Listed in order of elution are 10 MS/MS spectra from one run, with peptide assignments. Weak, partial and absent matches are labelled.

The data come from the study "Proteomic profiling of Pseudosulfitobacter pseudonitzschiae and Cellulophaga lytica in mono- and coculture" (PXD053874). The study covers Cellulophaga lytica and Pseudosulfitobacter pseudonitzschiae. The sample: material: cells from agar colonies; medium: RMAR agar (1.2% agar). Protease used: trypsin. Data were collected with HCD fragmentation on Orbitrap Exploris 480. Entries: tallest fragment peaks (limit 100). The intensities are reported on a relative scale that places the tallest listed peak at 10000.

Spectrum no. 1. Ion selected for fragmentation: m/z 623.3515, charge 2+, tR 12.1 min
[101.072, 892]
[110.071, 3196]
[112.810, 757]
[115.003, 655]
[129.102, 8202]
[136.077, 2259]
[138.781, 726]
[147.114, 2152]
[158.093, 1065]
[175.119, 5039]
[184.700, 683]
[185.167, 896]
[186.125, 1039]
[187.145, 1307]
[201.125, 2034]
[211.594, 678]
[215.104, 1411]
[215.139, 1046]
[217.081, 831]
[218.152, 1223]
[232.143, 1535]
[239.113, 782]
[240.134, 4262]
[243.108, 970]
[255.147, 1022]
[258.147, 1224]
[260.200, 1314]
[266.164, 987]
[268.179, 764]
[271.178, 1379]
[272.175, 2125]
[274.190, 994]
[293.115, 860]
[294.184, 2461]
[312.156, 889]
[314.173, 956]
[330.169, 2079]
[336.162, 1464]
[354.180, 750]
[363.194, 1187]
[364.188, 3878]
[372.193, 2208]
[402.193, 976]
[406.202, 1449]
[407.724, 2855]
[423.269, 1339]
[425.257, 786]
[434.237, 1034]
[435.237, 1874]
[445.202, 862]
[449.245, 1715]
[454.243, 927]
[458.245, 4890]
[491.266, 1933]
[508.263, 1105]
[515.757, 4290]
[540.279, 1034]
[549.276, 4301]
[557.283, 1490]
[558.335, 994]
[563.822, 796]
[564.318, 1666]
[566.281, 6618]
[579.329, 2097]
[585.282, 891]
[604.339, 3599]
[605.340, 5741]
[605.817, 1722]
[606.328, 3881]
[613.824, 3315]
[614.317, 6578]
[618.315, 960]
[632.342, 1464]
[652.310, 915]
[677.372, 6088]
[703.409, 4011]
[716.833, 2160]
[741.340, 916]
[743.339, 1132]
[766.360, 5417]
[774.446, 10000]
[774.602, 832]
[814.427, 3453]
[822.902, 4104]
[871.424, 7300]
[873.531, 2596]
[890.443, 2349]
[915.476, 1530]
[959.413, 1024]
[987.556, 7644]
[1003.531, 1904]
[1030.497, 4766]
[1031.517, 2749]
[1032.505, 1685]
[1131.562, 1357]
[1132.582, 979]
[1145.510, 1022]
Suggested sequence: EKNVAVLQSTR via the M+1 peak
Confidence: good
Competing matches: none in contention
Molecular formula: C52H93N17O18; Backbone bonds with an ion: 9 of 10; Observed mass: 1244.688 Da (M+1 peak)
Annotation: 101.072 = imm(Q), 158.093 = y1-NH3, 175.119 = y1, 240.134 = b2-H2O, 258.147 = b2, 354.180 = b3-H2O, 363.194 = y3, 372.193 = b3, 491.266 = y4, 558.335 = y10²⁺, 604.339 = y5, 605.340 = y5 isotope, 703.409 = y6, 774.446 = y7, 873.531 = y8, 987.556 = y9

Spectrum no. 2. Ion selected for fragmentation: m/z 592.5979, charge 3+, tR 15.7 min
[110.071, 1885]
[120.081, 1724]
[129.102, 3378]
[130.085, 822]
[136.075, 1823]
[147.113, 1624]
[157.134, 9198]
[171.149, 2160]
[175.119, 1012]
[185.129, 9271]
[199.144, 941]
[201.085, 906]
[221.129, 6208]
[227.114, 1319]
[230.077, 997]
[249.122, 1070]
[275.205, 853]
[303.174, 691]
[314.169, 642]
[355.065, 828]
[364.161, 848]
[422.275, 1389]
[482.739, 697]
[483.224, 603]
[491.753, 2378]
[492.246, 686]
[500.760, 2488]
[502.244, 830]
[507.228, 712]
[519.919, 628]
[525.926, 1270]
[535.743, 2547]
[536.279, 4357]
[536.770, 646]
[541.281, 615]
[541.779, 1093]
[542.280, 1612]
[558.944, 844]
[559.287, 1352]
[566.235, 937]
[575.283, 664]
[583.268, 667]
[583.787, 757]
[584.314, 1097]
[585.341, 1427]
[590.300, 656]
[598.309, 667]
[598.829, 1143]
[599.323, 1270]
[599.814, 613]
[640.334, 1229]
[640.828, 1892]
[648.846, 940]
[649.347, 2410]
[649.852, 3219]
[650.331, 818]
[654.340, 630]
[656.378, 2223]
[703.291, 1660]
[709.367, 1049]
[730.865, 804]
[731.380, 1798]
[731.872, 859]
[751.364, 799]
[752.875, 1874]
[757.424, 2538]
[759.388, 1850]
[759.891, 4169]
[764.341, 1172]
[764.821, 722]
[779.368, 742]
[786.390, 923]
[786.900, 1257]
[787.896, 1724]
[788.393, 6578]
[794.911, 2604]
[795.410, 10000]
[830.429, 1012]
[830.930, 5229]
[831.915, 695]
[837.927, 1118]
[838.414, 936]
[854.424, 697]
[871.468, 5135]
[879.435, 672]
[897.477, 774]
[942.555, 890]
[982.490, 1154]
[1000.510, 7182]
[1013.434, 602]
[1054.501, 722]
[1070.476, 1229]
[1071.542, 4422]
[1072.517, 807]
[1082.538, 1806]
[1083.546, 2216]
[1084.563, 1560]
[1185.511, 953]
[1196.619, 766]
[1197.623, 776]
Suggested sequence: TFDNIDGPNVHSDHHA
Confidence: fair
Competing matches: none in contention
Observed mass: 1774.772 Da
Annotation: 110.071 = imm(H), 120.081 = imm(F), 221.129 = a2, 227.114 = y2, 249.122 = b2, 507.228 = y9²⁺, 535.743 = y10²⁺, 566.235 = y5, 703.291 = y6, 764.341 = y14²⁺, 1070.476 = y10, 1185.511 = y11

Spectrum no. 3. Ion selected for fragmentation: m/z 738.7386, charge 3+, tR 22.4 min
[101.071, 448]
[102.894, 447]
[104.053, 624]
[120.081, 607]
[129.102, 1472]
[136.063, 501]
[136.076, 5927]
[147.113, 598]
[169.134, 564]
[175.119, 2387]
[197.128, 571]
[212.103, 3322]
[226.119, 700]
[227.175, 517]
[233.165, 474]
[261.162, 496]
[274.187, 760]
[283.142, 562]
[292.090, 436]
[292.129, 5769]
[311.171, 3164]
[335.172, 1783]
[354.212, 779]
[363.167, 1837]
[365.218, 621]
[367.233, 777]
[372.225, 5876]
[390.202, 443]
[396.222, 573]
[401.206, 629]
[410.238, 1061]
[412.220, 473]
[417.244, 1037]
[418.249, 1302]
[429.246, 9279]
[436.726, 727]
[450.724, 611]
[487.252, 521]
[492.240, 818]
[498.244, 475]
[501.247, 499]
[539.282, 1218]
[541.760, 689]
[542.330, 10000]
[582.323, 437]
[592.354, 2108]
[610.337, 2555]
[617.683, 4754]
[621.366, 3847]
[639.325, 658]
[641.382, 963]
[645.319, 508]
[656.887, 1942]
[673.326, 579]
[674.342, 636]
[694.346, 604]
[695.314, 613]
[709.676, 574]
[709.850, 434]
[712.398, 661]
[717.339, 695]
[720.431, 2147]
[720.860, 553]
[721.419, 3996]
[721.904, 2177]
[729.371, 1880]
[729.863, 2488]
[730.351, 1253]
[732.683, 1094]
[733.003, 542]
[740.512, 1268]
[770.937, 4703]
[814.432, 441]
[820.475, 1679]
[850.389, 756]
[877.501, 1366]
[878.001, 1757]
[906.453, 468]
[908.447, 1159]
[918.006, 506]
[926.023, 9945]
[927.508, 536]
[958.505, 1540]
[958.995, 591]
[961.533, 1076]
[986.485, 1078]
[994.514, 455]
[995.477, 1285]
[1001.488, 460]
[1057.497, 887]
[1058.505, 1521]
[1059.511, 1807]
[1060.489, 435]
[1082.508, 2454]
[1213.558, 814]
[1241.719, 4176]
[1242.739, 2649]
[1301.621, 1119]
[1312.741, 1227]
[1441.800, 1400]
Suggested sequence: AGYAPNVVEAPESTSPLKVKR via the M+1 peak
Confidence: firm
Competing matches: none in contention
Molecular formula: C98H161N27O31; Backbone bonds with an ion: 11 of 20; Observed mass: 2213.194 Da (M+1 peak)
Annotation: 101.071 = a2, 136.076 = imm(Y), 175.119 = y1, 283.142 = internal APN, 292.129 = b3, 311.171 = internal PNV, 335.172 = a4, 363.167 = b4, 410.238 = internal PNVV, 539.282 = internal PNVVE, 621.366 = y11²⁺, 656.887 = y12²⁺, 673.326 = b7, 712.398 = y13-H2O²⁺, 740.512 = y6, 770.937 = y14²⁺, 820.475 = y15²⁺, 877.501 = y16²⁺, 878.001 = y16²⁺ isotope, 906.453 = b18²⁺, 926.023 = y17²⁺, 961.533 = y18²⁺, 1241.719 = y11, 1312.741 = y12, 1441.800 = y13

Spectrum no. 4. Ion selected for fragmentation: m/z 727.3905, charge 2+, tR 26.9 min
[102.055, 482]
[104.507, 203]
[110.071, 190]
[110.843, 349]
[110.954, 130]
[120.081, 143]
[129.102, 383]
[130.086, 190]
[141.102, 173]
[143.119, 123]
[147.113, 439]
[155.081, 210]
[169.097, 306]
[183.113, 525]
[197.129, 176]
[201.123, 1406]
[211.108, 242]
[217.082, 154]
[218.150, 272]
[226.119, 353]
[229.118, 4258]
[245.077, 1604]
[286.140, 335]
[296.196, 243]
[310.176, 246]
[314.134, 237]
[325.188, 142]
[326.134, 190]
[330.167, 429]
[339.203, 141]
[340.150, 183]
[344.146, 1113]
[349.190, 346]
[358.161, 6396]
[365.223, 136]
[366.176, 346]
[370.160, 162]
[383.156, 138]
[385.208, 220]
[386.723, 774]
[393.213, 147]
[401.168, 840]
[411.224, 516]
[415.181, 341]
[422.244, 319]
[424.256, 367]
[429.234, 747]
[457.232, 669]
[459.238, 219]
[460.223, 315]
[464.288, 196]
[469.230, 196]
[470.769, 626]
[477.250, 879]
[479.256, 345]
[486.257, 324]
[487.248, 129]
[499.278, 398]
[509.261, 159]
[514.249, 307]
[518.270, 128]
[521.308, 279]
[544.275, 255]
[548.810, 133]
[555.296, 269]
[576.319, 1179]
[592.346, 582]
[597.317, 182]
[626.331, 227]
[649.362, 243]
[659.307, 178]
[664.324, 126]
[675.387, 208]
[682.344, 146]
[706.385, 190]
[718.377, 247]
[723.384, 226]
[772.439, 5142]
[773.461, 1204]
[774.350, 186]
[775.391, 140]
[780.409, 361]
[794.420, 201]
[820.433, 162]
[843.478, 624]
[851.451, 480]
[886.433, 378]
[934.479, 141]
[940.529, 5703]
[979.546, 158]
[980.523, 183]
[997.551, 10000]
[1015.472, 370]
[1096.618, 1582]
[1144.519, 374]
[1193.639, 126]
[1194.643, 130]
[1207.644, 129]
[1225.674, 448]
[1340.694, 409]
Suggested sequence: IDEVGPAPVVQMAK
Confidence: firm
Competing matches: none in contention
Molecular formula: C64H108N16O20S; Backbone bonds with an ion: 13 of 13; Observed mass: 1452.766 Da
Annotation: 102.055 = imm(E), 129.102 = y1-H2O, 130.086 = y1-NH3, 141.102 = internal PA-CO, 147.113 = y1, 155.081 = internal GP, 169.097 = internal PA, 197.129 = internal PV, 201.123 = a2, 211.108 = b2-H2O, 217.082 = internal DE-CO, 218.150 = y2, 226.119 = internal GPA, 229.118 = b2, 245.077 = internal DE, 286.140 = internal EVG, 296.196 = internal PVV, 325.188 = internal VGPA, 326.134 = internal DEV-H2O, 330.167 = a3, 340.150 = b3-H2O, 344.146 = internal DEV, 349.190 = y3, 358.161 = b3, 386.723 = y7²⁺, 401.168 = internal DEVG, 422.244 = y8²⁺, 424.256 = internal PVVQ, 429.234 = a4, 457.232 = b4, 459.238 = y4-H2O, 460.223 = y4-NH3, 464.288 = internal PAPVV, 470.769 = y9²⁺, 477.250 = y4, 486.257 = a5, 499.278 = y10²⁺, 514.249 = b5, 548.810 = y11²⁺, 555.296 = internal PVVQM, 576.319 = y5, 592.346 = internal PAPVVQ, 626.331 = internal PVVQMA, 664.324 = b7-H2O, 675.387 = y6, 682.344 = b7, 718.377 = precursor-H2O²⁺, 772.439 = y7, 843.478 = y8, 940.529 = y9, 980.523 = y10-NH3, 997.551 = y10, 1096.618 = y11, 1207.644 = y12-H2O, 1225.674 = y12, 1340.694 = y13

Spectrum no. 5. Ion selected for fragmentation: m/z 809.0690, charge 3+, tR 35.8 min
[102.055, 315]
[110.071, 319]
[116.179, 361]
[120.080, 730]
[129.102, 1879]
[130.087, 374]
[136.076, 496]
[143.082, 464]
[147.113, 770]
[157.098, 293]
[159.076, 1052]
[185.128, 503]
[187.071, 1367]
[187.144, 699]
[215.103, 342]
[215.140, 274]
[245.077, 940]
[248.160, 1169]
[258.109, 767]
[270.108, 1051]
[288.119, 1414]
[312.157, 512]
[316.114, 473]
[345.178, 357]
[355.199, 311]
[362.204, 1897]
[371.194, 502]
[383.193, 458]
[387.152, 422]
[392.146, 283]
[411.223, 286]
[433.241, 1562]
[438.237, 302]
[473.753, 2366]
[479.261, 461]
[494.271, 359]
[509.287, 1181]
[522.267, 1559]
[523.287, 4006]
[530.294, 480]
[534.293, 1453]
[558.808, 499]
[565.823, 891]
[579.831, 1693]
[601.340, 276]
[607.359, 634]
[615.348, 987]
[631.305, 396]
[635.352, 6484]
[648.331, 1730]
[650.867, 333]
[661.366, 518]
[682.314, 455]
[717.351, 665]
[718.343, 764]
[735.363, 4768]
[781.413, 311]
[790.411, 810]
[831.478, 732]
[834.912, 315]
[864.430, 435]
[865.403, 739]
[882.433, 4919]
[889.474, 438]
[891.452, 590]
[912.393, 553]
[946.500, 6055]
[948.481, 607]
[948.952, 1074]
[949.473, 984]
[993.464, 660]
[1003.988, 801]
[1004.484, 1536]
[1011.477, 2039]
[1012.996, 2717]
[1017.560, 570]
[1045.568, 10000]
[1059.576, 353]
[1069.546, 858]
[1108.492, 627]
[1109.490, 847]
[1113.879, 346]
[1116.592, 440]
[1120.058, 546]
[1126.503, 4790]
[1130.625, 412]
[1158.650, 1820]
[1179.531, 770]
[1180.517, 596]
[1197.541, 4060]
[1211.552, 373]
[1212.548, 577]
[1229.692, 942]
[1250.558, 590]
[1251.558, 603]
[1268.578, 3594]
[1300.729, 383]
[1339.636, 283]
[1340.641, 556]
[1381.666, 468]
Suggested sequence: DATIQDLN(+0.98)TIKADITEEDYQK
Confidence: fair
Competing matches: DATIQDLNTIKADITEEDYQK via the M+1 peak, speculative
Deamidation and a 13C precursor both add about 1 Da.
Observed mass: 2424.185 Da
Annotation, taking the likeliest candidate: 102.055 = imm(E), 129.102 = y1-H2O, 130.087 = y1-NH3, 136.076 = imm(Y), 147.113 = y1, 159.076 = a2, 187.071 = b2, 270.108 = b3-H2O, 288.119 = b3, 383.193 = b4-H2O, 438.237 = y3, 682.314 = y5, 718.343 = y12-NH3²⁺, 834.912 = y14²⁺, 882.433 = y15-H2O²⁺, 891.452 = y15²⁺, 912.393 = y7, 948.952 = y16²⁺, 1003.988 = y17-H2O²⁺, 1004.484 = y17-NH3²⁺, 1012.996 = y17²⁺, 1069.546 = y18²⁺, 1120.058 = y19²⁺, 1211.552 = y10, 1339.636 = y11

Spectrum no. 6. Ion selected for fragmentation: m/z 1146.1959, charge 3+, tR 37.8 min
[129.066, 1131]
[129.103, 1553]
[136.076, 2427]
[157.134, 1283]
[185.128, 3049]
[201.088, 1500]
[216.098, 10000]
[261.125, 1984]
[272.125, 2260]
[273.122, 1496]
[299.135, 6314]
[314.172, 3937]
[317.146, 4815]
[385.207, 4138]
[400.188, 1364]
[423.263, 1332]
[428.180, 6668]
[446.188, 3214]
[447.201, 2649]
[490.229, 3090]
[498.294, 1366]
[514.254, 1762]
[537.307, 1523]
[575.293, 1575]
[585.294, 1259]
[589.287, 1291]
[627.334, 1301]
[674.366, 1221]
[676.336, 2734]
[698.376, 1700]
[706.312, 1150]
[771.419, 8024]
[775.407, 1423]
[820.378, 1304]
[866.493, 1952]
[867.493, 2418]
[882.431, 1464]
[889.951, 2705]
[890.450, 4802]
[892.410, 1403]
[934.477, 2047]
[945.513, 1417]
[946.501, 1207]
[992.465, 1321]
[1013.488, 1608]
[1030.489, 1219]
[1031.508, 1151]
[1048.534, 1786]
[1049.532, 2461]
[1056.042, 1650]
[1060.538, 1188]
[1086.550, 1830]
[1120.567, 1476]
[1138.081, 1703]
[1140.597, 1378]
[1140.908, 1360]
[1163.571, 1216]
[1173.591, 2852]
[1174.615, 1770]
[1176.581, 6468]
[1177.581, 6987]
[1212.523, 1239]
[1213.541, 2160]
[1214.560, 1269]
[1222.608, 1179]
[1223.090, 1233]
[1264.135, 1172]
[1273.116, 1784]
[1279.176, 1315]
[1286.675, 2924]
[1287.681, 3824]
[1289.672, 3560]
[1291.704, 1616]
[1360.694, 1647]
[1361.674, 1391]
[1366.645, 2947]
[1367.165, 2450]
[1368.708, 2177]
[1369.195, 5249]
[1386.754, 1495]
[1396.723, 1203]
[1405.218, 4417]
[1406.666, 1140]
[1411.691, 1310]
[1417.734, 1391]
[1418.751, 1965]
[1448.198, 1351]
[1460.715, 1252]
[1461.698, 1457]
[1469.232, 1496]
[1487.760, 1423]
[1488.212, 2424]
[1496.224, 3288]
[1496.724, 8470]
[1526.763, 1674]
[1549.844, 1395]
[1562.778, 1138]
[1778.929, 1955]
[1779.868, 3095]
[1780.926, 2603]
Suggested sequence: TNTEPYWTN(+0.98)SAFGGMPTYQLGANYPHNYIK
Confidence: fair
Competing matches: TNTEPYWTNSAFGGMPTYQ(+0.98)LGANYPHNYIK, speculative; TNTEPYWTNSAFGGMPTYQLGANYPHNYIK via the M+1 peak, speculative
Observed mass: 3435.566 Da
Annotation, taking the likeliest candidate: 129.103 = y1-H2O, 136.076 = imm(Y), 216.098 = b2, 299.135 = b3-H2O, 317.146 = b3, 423.263 = y3, 428.180 = b4-H2O, 446.188 = b4, 490.229 = internal PTYQ, 537.307 = y4, 674.366 = y5, 706.312 = b6, 771.419 = y6, 889.951 = y15²⁺, 890.450 = y15²⁺ isotope, 934.477 = y7, 1031.508 = y8-NH3, 1048.534 = y8, 1176.581 = y10, 1177.581 = y10 isotope, 1273.116 = y23²⁺, 1289.672 = y11, 1417.734 = y12, 1496.224 = y26²⁺, 1496.724 = y26²⁺ isotope, 1778.929 = y15

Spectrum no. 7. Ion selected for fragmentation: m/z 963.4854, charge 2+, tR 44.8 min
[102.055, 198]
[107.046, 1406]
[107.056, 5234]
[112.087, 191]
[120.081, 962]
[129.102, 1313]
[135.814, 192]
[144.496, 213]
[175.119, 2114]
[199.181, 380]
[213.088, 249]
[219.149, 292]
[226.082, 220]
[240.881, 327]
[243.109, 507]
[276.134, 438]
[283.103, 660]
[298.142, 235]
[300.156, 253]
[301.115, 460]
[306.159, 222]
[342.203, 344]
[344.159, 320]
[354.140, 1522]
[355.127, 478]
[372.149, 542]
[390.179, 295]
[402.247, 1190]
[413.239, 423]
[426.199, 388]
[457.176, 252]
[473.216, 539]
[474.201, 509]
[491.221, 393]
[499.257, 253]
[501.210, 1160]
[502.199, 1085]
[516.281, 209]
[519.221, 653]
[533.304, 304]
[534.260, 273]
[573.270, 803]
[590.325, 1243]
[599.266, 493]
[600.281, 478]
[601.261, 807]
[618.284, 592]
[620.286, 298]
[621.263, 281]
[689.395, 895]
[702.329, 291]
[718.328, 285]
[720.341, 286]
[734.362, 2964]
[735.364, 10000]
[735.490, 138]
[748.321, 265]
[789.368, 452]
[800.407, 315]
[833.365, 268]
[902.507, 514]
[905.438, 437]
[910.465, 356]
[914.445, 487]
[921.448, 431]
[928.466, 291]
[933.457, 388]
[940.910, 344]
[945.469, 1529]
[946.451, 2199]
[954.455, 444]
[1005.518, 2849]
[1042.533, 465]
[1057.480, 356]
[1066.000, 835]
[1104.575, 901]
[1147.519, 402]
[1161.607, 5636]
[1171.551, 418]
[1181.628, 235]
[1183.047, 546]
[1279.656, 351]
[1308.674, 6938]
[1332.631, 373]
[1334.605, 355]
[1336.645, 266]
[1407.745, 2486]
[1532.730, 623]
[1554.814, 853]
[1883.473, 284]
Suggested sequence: ENGAFVFGVCNVVGSSIAR
Confidence: good
Competing matches: none in contention
Observed mass: 1924.956 Da
Annotation: 102.055 = a1, 112.087 = imm(R-NH3), 120.081 = imm(F), 175.119 = y1, 226.082 = b2-H2O, 243.109 = internal NGA, 276.134 = internal GAF, 283.103 = b3-H2O, 301.115 = b3, 344.159 = a4, 354.140 = b4-H2O, 355.127 = b4-NH3, 372.149 = b4, 390.179 = internal NGAF, 501.210 = b5-H2O, 502.199 = b5-NH3, 516.281 = y5-NH3, 519.221 = b5, 533.304 = y5, 590.325 = y6, 600.281 = b6-H2O, 601.261 = b6-NH3, 618.284 = b6, 689.395 = y7, 902.507 = y9, 921.448 = b9, 1005.518 = y10, 1104.575 = y11, 1161.607 = y12, 1308.674 = y13, 1336.645 = b13, 1407.745 = y14, 1554.814 = y15

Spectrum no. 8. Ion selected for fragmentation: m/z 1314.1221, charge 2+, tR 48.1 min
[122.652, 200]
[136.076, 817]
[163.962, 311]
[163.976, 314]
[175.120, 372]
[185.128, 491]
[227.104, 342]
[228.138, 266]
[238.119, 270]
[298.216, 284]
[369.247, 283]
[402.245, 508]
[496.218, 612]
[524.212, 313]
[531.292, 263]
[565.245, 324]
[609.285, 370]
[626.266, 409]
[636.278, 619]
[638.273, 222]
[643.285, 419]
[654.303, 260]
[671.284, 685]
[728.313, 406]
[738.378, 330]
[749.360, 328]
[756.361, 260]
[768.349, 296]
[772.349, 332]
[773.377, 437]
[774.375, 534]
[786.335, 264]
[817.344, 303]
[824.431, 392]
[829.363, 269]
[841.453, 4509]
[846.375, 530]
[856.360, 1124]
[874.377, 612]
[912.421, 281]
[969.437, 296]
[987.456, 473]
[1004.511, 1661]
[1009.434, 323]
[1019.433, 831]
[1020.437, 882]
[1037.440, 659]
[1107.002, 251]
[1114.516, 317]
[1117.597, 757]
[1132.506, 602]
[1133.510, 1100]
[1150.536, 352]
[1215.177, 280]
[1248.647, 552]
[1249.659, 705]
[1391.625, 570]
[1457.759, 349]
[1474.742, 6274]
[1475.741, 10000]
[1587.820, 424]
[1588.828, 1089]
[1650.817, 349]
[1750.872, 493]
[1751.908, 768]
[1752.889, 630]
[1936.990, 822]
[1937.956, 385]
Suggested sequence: GYYGTFGGAYIPEMLYPNVENLR via the M+3 peak
Confidence: good
Competing matches: none in contention
Molecular formula: C122H174N28O35S; Backbone bonds with an ion: 10 of 22; Observed mass: 2626.230 Da (M+3 peak)
Annotation: 136.076 = imm(Y), 175.120 = y1, 227.104 = internal PE, 402.245 = y3, 524.212 = b5-H2O, 531.292 = y4, 671.284 = b6-H2O, 728.313 = b7-H2O, 824.431 = y7-NH3, 841.453 = y7, 846.375 = a9, 856.360 = b9-H2O, 874.377 = b9, 1004.511 = y8, 1019.433 = b10-H2O, 1020.437 = b10-H2O isotope, 1037.440 = b10, 1117.597 = y9, 1132.506 = b11-H2O, 1133.510 = b11-H2O isotope, 1150.536 = b11, 1248.647 = y10, 1249.659 = y10 isotope, 1474.742 = y12, 1475.741 = y12 isotope, 1587.820 = y13, 1588.828 = y13 isotope, 1750.872 = y14

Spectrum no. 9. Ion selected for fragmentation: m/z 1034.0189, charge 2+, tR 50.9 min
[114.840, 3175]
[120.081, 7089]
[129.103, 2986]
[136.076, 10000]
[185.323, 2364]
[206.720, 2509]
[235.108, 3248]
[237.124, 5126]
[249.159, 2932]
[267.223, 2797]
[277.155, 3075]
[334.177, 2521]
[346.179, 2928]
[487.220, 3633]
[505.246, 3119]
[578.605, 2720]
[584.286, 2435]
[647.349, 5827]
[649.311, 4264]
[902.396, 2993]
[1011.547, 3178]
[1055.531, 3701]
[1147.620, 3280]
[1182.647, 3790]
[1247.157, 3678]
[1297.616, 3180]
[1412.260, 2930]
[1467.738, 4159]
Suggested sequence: GIGPQMEQTLNQIGIYSFA
Confidence: good
Competing matches: none in contention
Molecular formula: C92H143N23O29S; Backbone bonds with an ion: 6 of 18; Observed mass: 2066.023 Da
Annotation: 120.081 = imm(F), 136.076 = imm(Y), 237.124 = y2, 334.177 = internal GIY, 487.220 = y4, 584.286 = b6, 1055.531 = b10, 1297.616 = b12, 1467.738 = b14

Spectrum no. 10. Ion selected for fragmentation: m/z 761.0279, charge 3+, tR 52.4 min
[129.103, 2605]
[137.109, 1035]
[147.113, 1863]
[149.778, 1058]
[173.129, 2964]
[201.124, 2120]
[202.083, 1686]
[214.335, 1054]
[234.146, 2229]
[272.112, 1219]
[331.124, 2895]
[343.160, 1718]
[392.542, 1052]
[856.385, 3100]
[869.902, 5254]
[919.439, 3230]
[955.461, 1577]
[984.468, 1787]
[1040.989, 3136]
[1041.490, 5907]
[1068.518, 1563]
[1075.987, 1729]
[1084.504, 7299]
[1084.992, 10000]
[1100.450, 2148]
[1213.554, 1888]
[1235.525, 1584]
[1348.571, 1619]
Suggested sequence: no confident match
Observed mass: 2280.062 Da